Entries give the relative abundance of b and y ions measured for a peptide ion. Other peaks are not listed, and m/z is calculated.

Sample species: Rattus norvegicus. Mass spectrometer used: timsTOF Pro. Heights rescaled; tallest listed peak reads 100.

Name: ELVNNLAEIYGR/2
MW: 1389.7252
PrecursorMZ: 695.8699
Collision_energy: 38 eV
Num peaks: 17
232.14 71 y_2
243.13 57 b_2
395.20 80 y_3
456.25 36 b_4
508.29 30 y_4
570.29 39 b_5
637.33 62 y_5
683.37 48 b_6
708.37 100 y_6
754.41 34 b_7
821.45 28 y_7
883.45 14 b_8
935.49 39 y_8
996.54 38 b_9
1049.54 56 y_9
1148.61 31 y_10
1159.60 36 b_10

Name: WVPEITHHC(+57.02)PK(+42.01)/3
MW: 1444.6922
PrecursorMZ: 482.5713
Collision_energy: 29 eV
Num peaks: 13
286.18 66 y_2
411.19 84 y_6++
446.21 80 y_3
467.73 73 y_7++
532.25 68 y_8++
580.77 71 b_9++
580.78 100 y_9++
583.27 43 y_4
630.31 43 y_10++
720.32 6 y_5
821.37 64 y_6
934.46 45 y_7
1063.50 39 y_8

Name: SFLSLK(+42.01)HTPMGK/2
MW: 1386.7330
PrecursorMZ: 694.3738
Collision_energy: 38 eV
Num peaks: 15
235.11 100 b_2
335.17 51 y_3
348.19 99 b_3
432.23 73 y_4
435.22 66 b_4
533.28 38 y_5
670.33 47 y_6
840.44 41 y_7
855.47 48 b_7
953.52 47 y_8
956.52 59 b_8
1040.56 40 y_9
1153.64 35 y_10
1184.61 46 b_10
1241.63 38 b_11

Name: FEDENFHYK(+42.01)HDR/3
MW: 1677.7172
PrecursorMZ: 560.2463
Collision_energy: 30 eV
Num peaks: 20
277.12 2 b_2
380.69 11 y_5++
392.15 18 b_3
427.20 12 y_3
449.22 16 y_6++
521.19 11 b_4
522.75 20 y_7++
541.71 16 b_8++
579.78 19 y_8++
597.31 19 y_4
635.23 11 b_5
644.30 24 y_9++
701.81 100 y_10++
760.37 35 y_5
766.33 52 y_11++
897.43 23 y_6
919.36 11 b_7
1044.50 12 y_7
1082.42 16 b_8
1402.61 9 y_10

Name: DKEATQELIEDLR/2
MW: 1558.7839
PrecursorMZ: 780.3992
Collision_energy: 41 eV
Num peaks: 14
288.20 77 y_2
373.17 10 b_3
403.23 87 y_3
444.21 66 b_4
532.27 86 y_4
645.36 100 y_5
673.32 26 b_6
758.44 10 y_6
887.48 25 y_7
915.44 83 b_8
1015.54 63 y_8
1028.53 67 b_9
1116.59 30 y_9
1187.63 47 y_10

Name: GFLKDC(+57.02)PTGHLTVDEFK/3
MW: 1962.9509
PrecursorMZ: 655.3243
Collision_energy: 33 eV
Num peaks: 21
318.18 70 b_3
423.22 61 y_3
557.26 71 b_10++
561.30 98 b_5
613.80 60 b_11++
622.32 71 y_11++
637.32 97 y_5
664.33 54 b_12++
702.33 80 y_12++
721.33 49 b_6
738.37 60 y_6
759.85 52 y_13++
823.90 42 y_14++
835.90 43 b_15++
851.45 100 y_7
880.44 10 y_15++
909.43 25 b_16++
919.43 21 b_8
976.46 20 b_9
988.51 43 y_8
1045.53 18 y_9